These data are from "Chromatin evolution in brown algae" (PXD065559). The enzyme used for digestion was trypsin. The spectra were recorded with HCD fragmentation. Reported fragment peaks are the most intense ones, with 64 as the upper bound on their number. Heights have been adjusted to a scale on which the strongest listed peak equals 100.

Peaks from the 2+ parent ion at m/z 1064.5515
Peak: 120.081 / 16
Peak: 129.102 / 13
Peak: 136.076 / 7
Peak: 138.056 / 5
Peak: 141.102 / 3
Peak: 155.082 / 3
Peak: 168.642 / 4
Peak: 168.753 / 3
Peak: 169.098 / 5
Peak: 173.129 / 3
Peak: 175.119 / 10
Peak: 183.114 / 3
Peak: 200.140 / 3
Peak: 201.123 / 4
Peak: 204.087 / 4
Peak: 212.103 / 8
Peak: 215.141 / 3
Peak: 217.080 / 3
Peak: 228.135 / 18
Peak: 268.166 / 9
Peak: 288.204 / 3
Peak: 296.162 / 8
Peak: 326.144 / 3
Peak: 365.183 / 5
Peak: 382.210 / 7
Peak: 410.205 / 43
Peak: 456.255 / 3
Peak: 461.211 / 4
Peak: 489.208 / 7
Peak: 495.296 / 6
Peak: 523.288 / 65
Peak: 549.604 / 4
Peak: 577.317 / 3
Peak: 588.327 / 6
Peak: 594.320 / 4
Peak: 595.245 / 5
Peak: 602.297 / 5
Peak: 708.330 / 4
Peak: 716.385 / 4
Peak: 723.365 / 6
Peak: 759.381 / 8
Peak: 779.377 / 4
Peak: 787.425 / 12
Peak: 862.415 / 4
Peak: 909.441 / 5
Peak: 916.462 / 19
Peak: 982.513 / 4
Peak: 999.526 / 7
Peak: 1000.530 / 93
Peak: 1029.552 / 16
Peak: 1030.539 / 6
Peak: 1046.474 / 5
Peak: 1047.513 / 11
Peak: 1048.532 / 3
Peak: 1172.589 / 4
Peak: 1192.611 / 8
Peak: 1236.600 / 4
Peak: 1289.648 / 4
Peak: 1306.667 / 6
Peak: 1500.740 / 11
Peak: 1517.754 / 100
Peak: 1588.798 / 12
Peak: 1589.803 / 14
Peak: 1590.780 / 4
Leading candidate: QAINLAPNNYIEAQNWLR, 0.99
Formula: C95H146N28O28
Calculated monoisotopic mass: 2127.0861 Da
Mass error: +1.1 ppm
Explained intensity: 73%
Bonds covered: 12 of 17
Peak annotations:
- 136.076: imm(Y)
- 141.102: internal AP-CO
- 169.098: internal AP
- 175.119: y(1)
- 200.140: internal IN-CO
- 212.103: internal PN
- 228.135: internal IN
- 288.204: y(2)
- 296.162: b(3)-NH3
- 326.144: internal PNN
- 410.205: b(4)-NH3
- 489.208: internal PNNY
- 523.288: b(5)-NH3
- 588.327: y(4)
- 594.320: b(6)-NH3
- 602.297: internal PNNYI
- 716.385: y(5)
- 759.381: y(12)^2
- 787.425: y(6)
- 916.462: y(7)
- 1000.530: y(17)^2
- 1029.552: y(8)
- 1192.611: y(9)
- 1306.667: y(10)
- 1500.740: y(12)-NH3
- 1517.754: y(12)
- 1588.798: y(13)
- 1589.803: y(13) isotope